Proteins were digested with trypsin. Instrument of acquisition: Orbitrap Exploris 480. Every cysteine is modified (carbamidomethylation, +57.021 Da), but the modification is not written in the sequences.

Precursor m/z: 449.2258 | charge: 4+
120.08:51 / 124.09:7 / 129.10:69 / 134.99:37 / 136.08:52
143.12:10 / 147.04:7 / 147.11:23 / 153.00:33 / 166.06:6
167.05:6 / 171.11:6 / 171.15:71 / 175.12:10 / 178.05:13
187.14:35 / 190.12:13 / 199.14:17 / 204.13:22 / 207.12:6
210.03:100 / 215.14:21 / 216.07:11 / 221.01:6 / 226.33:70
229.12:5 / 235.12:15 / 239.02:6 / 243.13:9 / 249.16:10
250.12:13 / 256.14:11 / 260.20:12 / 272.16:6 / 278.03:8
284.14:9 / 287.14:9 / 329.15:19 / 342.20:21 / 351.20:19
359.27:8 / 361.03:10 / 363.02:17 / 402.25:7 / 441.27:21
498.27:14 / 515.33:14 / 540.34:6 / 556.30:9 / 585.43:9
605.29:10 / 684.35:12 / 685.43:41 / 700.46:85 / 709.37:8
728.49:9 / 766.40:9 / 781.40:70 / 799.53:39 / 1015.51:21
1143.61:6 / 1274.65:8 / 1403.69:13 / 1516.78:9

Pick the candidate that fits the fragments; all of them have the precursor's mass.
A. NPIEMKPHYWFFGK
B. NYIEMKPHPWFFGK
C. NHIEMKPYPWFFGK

The answer is B.

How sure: firm, 99%
Annotation:
- imm(F), 120.08
- y1-18, 129.10
- imm(Y), 136.08
- y1, 147.11
- y2, 204.13
- a2, 250.12
- y3, 351.20
- y4, 498.27
- y5, 684.35
- y6, 781.40
- y8, 1015.51
- y9, 1143.61
- y10, 1274.65
- y11, 1403.69
- y12, 1516.78